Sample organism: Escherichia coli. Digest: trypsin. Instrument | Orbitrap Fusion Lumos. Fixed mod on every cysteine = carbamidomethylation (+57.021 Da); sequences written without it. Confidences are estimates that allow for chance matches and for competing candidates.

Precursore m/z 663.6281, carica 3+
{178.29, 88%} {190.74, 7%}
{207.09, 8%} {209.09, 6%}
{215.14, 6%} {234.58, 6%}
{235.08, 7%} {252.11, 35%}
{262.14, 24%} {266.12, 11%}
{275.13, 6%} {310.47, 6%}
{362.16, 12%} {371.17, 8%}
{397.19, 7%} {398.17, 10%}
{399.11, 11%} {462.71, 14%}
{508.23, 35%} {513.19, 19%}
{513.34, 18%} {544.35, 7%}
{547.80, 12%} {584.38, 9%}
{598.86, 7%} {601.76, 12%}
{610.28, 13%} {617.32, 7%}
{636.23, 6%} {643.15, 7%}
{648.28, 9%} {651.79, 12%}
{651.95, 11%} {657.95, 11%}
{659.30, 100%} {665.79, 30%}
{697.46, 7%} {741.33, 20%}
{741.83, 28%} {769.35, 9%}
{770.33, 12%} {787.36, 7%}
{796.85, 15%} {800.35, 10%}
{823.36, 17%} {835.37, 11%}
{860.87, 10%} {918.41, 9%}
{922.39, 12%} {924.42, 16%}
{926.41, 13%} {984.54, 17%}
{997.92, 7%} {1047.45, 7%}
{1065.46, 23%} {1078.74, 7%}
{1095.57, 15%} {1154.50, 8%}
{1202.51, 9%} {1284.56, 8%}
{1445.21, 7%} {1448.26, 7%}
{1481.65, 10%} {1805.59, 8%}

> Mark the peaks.
y(2)	262.14
y(6)	659.30
y(7)	787.36
y(8)	924.42
y(8)++	462.71
y(10)	1154.50
y(13)	1481.65
y(13)++	741.33
y(16)++	926.41
b(2)	252.11
b(4)	508.23
b(7)	835.37
b(9)	1065.46
b(10)	1202.51
b(10)++	601.76
b(11)++	665.79
y(7)-H2O	769.35
y(7)-NH3	770.33
y(14)-NH3++	796.85
y(15)-NH3++	860.87
b(2)-NH3	235.08
b(3)-H2O	362.16
b(8)-H2O	918.41
b(9)-H2O	1047.45
parent-NH3+++	657.95
internal HQ	266.12
internal NQQ	371.17
internal PGNE	398.17
internal PGNED	513.19
y(13)++ M+1	741.83

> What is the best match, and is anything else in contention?
HNQQPTETEHQPGNEDK (prob. 0.99)

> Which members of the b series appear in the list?
b2, b4, b7, b9, b10 and b11.